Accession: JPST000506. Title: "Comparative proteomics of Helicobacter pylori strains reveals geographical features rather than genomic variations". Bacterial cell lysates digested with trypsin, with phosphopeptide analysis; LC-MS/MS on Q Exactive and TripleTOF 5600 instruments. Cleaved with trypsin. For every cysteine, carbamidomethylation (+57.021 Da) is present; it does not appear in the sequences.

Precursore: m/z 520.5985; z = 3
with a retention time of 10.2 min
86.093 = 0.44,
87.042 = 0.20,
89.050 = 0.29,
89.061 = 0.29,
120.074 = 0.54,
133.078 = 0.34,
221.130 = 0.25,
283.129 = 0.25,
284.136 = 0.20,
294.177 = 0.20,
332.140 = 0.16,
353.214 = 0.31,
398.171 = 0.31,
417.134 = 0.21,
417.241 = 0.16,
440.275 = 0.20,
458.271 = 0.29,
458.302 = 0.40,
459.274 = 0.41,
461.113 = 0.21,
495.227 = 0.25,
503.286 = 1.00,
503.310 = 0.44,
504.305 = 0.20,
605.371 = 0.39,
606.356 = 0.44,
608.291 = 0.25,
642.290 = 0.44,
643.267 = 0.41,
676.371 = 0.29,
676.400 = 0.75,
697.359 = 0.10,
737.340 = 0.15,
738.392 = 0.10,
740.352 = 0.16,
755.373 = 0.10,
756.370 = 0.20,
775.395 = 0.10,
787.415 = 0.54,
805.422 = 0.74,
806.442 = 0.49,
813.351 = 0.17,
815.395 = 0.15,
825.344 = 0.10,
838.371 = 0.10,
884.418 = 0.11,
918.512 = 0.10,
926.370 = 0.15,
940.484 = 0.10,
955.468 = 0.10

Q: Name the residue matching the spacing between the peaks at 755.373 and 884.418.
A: A difference of 129.045 is observed; it matches glutamate (E), residue mass 129.043.

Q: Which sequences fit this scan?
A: FYSPFLEAFPTLK, 99%

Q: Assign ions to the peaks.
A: 294.177: y5-H2O^2+, 398.171: b3, 440.275: y4-H2O, 458.302: y4, 495.227: b4, 605.371: y5, 642.290: b5, 676.400: y6, 737.340: b6-H2O, 755.373: b6, 787.415: y7-H2O, 805.422: y7, 884.418: b7, 918.512: y8, 955.468: b8

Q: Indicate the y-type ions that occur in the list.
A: y4, y5, y6, y7 and y8.

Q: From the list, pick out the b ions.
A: b3, b4, b5, b6, b7 and b8.

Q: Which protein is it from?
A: Adenine DNA glycosylase (C2R72_00605, A0A2T6VY64, Helicobacter pylori), residues 53 to 65; number of other genes with the same peptide: 29.